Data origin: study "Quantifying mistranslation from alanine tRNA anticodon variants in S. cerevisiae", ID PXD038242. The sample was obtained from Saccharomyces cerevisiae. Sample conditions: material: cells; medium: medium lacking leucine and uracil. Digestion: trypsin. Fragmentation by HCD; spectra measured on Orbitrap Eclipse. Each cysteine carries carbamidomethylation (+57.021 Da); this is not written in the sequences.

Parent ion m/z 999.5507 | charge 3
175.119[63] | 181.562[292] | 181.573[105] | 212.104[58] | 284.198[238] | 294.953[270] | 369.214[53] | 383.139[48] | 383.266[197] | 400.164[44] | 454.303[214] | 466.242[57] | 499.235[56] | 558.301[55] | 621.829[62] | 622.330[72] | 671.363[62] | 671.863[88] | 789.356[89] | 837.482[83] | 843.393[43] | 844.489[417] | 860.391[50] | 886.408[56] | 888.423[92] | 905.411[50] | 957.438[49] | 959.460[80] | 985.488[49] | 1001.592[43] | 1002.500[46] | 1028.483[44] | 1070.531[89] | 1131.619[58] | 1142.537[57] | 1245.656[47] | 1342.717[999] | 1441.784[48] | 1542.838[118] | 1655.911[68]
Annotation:
1342.717,y12
844.489,y7
284.198,b2
454.303,b4
383.266,b3
1542.838,y14
671.863,y12²⁺
837.482,b8
622.330,b11²⁺ iso1
1655.911,y15
175.119,y1
671.363,b12²⁺
621.829,b11²⁺
212.104,internal-PN
1131.619,y10
499.235,internal-PNMGV
369.214,internal-PK[Acetyl]T
1245.656,y11
400.164,internal-PNMG
Candidate: IK[Acetyl]VAPGTQYNQVISIPNMGVPK[Acetyl]TSTIR
Confidence: 40%